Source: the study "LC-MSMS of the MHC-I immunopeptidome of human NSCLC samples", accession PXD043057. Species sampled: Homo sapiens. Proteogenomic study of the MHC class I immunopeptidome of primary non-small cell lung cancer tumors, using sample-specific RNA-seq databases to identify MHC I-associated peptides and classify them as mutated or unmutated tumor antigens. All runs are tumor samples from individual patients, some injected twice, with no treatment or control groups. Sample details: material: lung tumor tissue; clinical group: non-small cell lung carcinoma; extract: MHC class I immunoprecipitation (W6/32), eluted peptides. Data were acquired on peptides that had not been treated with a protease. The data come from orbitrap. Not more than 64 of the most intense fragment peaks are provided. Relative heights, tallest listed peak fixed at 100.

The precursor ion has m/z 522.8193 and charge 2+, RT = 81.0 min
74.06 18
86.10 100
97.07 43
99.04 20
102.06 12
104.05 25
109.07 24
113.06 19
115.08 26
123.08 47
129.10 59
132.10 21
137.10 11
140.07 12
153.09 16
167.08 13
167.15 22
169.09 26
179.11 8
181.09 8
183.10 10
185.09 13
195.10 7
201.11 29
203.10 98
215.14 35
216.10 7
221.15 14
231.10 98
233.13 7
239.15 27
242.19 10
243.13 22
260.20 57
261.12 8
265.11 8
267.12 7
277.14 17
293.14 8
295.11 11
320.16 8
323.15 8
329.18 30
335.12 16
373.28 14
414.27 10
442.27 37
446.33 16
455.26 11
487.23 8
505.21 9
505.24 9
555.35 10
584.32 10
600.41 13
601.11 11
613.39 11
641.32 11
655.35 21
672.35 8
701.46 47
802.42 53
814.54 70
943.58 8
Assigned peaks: 74.06 is a1, 86.10 is imm(L/I), 102.06 is imm(E), 132.10 is y1, 203.10 is a2, 231.10 is b2, 242.19 is y2-H2O, 260.20 is y2, 329.18 is internal LTN, 373.28 is y3, 442.27 is internal LTNL, 600.41 is y5, 672.35 is b6, 701.46 is y6, 814.54 is y7, 943.58 is y8
Best candidate: TELTNLIKI
Est. probability: 99%
Other contenders: nothing close
Mods: none | Molecular formula: C47H85N11O15 | Mass error: +1.3 ppm | Share of listed intensity explained: 44% | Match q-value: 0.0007 | From protein: Structural maintenance of chromosomes protein 5 (SMC5, Q8IY18) | Taxon: Homo sapiens | Precursor neutral mass: 1043.624 Da | Order not fixed by the main ion series: N5-L6